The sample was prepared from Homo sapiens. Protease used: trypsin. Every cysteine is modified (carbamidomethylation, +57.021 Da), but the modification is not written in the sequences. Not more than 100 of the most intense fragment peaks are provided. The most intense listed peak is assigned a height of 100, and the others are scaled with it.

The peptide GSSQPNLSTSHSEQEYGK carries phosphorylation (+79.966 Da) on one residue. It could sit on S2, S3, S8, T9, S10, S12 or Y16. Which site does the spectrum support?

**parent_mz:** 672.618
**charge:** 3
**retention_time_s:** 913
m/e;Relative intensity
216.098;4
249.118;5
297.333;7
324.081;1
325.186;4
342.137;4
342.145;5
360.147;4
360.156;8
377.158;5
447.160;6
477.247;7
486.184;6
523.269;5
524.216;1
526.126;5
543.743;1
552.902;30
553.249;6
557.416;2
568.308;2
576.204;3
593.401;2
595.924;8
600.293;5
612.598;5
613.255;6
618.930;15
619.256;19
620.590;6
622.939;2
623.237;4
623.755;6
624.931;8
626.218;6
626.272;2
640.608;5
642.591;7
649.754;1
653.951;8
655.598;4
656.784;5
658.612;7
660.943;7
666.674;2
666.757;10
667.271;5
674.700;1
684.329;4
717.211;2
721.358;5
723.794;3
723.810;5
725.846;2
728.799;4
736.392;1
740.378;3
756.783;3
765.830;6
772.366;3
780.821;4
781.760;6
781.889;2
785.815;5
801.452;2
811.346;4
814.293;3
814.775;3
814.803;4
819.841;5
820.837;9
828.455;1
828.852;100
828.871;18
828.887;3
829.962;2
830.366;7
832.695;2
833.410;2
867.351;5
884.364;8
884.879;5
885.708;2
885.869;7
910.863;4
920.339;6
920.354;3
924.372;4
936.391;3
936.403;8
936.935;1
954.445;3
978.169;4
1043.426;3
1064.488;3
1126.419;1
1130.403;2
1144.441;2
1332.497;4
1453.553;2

It is on Y16, making the peptide GSSQPNLSTSHSEQEY[Phospho]GK. Take y3 at 447.160, y4 at 576.204 and b13^2 at 656.784: this evidence fits Y16 and not S12. y3 at 447.160, b13^2 at 656.784 and y7 at 920.339 can be matched with the modification on Y16, but not with it on S10. Take y3 at 447.160, b13^2 at 656.784 and y7 at 920.339: this evidence fits Y16 and not T9.

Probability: 99%
Fragment annotation:
325.186	PNL internal
342.137	b4-H2O
360.147	b4
447.160	y3
576.204	y4
600.293	PNLSTS internal
623.237	y10^2
656.784	b13^2
666.757	y11^2
684.329	b7
819.841	y14-H2O^2
828.852	y14^2
884.364	y15-NH3^2
920.339	y7
936.391	y16^2
1126.419	y9-H2O
1144.441	y9
1332.497	y11